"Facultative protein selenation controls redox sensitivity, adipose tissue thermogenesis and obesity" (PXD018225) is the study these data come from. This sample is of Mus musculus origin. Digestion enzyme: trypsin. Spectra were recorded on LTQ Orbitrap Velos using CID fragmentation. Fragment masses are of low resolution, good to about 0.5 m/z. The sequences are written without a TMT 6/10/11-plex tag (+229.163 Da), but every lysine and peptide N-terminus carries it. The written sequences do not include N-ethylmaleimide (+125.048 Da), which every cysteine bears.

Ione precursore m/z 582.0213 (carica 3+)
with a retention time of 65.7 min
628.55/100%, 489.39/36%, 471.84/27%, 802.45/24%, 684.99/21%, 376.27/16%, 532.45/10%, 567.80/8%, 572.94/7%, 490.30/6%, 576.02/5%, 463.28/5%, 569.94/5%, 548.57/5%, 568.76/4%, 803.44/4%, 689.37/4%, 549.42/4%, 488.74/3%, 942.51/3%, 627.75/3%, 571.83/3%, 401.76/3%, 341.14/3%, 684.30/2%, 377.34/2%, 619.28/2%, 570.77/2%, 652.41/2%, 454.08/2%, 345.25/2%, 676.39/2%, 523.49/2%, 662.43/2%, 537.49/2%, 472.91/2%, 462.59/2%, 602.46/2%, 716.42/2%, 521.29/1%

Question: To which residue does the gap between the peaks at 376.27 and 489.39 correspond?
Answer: Peak-to-peak difference 113.12; matches leucine or isoleucine (L/I), residue mass 113.08.

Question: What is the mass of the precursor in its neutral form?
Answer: It is 1743.042 Da, since (m/z − 1.00728) × 3 gives that value.

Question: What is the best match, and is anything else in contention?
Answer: YQPALPENILK, probability 99%

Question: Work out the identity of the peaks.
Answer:
* 376.27 = y1
* 377.34 = y1 13C
* 401.76 = b5^2+
* 471.84 = y6^2+
* 489.39 = y2
* 490.30 = y2 13C
* 521.29 = b2
* 571.83 = b8^2+
* 602.46 = y3
* 619.28 = b9-H2O^2+
* 628.55 = b9^2+
* 684.99 = b10^2+
* 689.37 = b4
* 802.45 = b5
* 803.44 = b5 13C
* 942.51 = y6

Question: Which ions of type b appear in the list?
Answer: b2, b4, b5, b8, b9 and b10.

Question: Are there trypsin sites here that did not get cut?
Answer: Zero missed sites.